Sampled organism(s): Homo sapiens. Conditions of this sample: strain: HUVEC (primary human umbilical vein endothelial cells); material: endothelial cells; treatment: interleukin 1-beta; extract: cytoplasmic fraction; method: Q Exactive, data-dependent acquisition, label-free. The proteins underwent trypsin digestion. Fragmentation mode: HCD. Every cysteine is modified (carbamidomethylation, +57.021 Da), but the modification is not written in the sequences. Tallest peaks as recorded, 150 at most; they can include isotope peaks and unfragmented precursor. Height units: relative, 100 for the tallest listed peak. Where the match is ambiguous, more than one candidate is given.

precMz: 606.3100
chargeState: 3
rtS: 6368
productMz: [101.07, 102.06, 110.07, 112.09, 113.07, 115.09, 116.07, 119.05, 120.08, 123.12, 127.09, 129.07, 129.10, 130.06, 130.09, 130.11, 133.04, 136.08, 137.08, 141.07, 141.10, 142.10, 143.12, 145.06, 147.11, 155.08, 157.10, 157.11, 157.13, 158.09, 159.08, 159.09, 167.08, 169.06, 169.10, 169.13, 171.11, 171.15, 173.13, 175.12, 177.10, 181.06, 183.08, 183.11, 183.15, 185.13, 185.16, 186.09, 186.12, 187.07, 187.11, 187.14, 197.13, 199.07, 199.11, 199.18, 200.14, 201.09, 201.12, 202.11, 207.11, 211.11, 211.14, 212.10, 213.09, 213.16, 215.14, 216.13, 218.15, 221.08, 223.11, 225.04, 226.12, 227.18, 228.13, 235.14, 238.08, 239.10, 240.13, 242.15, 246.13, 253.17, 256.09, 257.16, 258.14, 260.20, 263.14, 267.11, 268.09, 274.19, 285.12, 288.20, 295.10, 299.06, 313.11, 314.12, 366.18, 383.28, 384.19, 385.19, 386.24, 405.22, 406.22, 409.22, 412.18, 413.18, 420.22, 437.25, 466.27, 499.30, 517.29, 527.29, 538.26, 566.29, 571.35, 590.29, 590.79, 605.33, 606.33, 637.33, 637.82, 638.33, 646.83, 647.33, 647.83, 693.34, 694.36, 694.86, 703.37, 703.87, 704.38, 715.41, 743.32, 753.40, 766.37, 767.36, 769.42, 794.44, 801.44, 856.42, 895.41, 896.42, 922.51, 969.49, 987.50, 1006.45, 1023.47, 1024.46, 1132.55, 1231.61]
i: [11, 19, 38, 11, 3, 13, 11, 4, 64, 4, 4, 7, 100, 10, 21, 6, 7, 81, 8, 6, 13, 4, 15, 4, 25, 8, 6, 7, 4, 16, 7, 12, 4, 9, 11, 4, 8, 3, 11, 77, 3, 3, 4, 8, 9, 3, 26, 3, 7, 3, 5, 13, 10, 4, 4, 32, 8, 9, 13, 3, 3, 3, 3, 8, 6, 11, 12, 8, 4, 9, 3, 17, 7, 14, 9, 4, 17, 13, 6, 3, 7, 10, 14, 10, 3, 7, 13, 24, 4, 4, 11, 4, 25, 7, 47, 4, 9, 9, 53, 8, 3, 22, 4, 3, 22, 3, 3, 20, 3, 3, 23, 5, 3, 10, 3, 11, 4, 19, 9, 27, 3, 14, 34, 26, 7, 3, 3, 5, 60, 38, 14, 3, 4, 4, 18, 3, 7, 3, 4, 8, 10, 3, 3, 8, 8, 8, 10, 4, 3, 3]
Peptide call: [Gln->pyro-Glu]-QGSGVILRQEEAEYVR
Probability: 99%
Mods: cyclisation to pyroglutamate on the N-terminus; Formula: C78H125N23O27; Theoretical neutral mass: 1815.9115 Da; Species: Homo sapiens
Fragment annotation: [(175.12, "y1"), (274.19, "y2"), (437.25, "y3"), (566.29, "y4"), (637.33, "y5"), (766.37, "y6"), (895.41, "y7"), (1023.47, "y8"), (590.29, "y9²⁺"), (646.83, "y10²⁺"), (703.37, "y11²⁺"), (169.06, "b2"), (256.09, "b3"), (313.11, "b4"), (412.18, "b5"), (922.51, "b9"), (157.11, "y1-H2O"), (158.09, "y1-NH3"), (257.16, "y2-NH3"), (420.22, "y3-NH3"), (1006.45, "y8-NH3"), (637.82, "y10-H2O²⁺"), (694.36, "y11-H2O²⁺"), (694.86, "y11-NH3²⁺"), (238.08, "b3-H2O"), (295.10, "b4-H2O"), (141.07, "a2"), (285.12, "a4"), (384.19, "a5"), (383.28, "internal ILR"), (527.29, "internal LRQE"), (101.07, "Imm-Q"), (102.06, "Imm-E"), (112.09, "Imm-R-NH3"), (136.08, "Imm-Y"), (137.08, "Imm-Y+i"), (314.12, "b4+i"), (385.19, "a5+i"), (413.18, "b5+i"), (590.79, "y9²⁺+i"), (638.33, "y5+i"), (647.33, "y10²⁺+i"), (647.83, "y10²⁺+2i"), (703.87, "y11²⁺+i"), (704.38, "y11²⁺+2i"), (896.42, "y7+i")]